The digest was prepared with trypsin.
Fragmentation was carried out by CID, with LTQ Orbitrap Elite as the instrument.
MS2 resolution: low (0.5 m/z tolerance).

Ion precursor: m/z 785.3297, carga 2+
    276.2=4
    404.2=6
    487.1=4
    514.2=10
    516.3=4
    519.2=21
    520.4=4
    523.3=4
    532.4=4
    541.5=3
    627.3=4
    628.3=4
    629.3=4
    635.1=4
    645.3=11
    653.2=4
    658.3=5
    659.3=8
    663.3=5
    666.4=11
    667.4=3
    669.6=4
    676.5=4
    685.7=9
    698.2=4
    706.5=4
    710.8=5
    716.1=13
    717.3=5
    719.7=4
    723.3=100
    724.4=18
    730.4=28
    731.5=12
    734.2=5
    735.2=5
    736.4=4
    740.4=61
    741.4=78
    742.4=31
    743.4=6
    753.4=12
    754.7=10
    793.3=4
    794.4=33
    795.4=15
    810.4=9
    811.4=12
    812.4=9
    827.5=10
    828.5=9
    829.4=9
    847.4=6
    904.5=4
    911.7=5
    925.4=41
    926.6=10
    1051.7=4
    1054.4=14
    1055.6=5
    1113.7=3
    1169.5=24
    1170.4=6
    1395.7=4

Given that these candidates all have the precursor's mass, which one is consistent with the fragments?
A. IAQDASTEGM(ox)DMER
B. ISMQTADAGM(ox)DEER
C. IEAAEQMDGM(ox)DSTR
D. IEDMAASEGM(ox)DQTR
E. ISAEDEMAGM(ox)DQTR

Answer: E
The counts of b and y ions that match are 3 for A, 2 for B, 4 for C, 10 for D and 16 for E.

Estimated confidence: 99%
Annotated peaks: {"276.2": "y2", "404.2": "y3", "519.2": "y4", "666.4": "y5", "723.3": "y6", "794.4": "y7", "925.4": "y8", "1054.4": "y9", "1169.5": "y10", "685.7": "y12²⁺", "516.3": "b5", "645.3": "b6", "847.4": "b8", "904.5": "b9", "627.3": "b6-H2O", "829.4": "b8-H2O", "520.4": "y4+i", "667.4": "y5+i", "724.4": "y6+i", "795.4": "y7+i", "926.6": "y8+i", "1170.4": "y10+i"}